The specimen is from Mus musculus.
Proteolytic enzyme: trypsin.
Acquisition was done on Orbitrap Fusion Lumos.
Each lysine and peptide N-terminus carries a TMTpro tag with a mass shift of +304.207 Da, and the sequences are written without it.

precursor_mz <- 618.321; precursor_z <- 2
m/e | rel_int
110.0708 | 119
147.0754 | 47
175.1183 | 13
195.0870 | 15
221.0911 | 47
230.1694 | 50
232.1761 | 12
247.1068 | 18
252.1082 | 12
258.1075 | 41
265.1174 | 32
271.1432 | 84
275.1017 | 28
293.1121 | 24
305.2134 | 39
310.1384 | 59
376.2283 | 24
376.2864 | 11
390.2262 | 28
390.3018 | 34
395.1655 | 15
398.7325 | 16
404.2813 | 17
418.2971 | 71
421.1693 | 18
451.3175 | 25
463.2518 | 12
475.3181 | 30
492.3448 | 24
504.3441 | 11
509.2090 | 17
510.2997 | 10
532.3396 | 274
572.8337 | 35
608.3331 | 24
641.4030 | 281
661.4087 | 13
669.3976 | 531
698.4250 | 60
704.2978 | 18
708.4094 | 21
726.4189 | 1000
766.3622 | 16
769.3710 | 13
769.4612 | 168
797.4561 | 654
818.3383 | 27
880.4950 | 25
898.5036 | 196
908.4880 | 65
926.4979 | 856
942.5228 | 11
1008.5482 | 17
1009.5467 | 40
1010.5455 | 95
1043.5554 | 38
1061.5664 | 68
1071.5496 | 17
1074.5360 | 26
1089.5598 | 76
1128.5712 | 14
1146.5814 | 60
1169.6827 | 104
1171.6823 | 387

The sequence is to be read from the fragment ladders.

The 2+ precursor at m/z 618.321 corresponds to a neutral mass of 1234.627 Da.

y series, C-terminal residue first, counted from water plus a proton (19.018):
y 147.0754: +128.0576 = a gap, perhaps Q, or A + G
y 310.1384: +163.0630 = Y
y 704.2978: +394.1594 = an unread stretch
y 818.3383: +114.0405 = perhaps N, or G + G
Remainder from the last y ion to MH+: 417.30 = L/I with the terminal +304.21

The b ions, taken from the N-terminus, build up from a proton (1.007):
b1 418.2971: +417.2898 = L/I with the terminal +304.21
b2 475.3181: +57.0210 = G
b3 532.3396: +57.0215 = G
b4 669.3976: +137.0580 = H
b5 726.4189: +57.0213 = G
b6 797.4561: +71.0372 = A
b7 926.4979: +129.0418 = E
b8 1089.5598: +163.0619 = Y
b9 1146.5814: +57.0216 = G
Gap from the last b ion to MH+ - H2O: 71.04 = A

Matched peptide: IGGHGAEYGA. Calculated mass: 1234.627 Da. The mass differences alone cannot distinguish L from I.

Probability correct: 99%
Fragment annotation: 147.08 is y2 | 310.14 is y3 | 704.30 is y7 | 818.34 is y9 | 418.30 is b1 | 475.32 is b2 | 532.34 is b3 | 669.40 is b4 | 726.42 is b5 | 797.46 is b6 | 926.50 is b7 | 1089.56 is b8 | 1146.58 is b9 | 421.17 is y4-H2O | 708.41 is b5-H2O | 390.23 is b6-H2O++ | 908.49 is b7-H2O | 1071.55 is b8-H2O | 1128.57 is b9-H2O | 390.30 is a1 | 504.34 is a3 | 641.40 is a4 | 698.43 is a5 | 769.46 is a6 | 898.50 is a7 | 1061.57 is a8 | 195.09 is internal GH | 221.09 is internal YG | 252.11 is internal GGH | 258.11 is internal GAE | 265.12 is internal EY-CO | 275.10 is internal EY-H2O | 293.11 is internal EY | 395.17 is internal HGAE | 110.07 is Imm-H | 305.21 is tag ion